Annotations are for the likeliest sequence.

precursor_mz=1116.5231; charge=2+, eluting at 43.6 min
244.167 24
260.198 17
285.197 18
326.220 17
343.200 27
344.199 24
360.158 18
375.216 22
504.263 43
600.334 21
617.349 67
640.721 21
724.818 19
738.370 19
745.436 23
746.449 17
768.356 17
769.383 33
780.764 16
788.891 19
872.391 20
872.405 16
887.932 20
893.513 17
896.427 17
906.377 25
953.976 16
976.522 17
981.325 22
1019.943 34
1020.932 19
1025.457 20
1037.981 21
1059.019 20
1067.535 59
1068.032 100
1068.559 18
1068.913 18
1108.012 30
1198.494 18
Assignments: 260.198 y2 +LK; 504.263 y4 +ED; 617.349 y5 +L; 745.436 y6 +K; 343.200 b4; 600.334 y5-NH3; 738.370 y12-H3PO4++; 788.891 y13-H3PO4++; 872.391 y14-H2O++; 896.427 y15-H3PO4++; 769.383 b8-H2O; 1067.535 precursor-H3PO4++; 1108.012 precursor-NH3++; 1068.032 precursor-H3PO4++ M+1
Call: SAALQSTQS[+79.9663]QEEFKLEDLK
P(correct): 75%
Other possibilities: SAALQST[+79.9663]QSQEEFKLEDLK, 10%; none of these, 15%
Same sequence; the site is what is uncertain.
Observed mass: 2231.032 Da

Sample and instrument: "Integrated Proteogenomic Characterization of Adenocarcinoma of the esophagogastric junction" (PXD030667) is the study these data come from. The sample was sourced from Homo sapiens. Protein digestion was performed with trypsin. Instrument of acquisition: autoflex.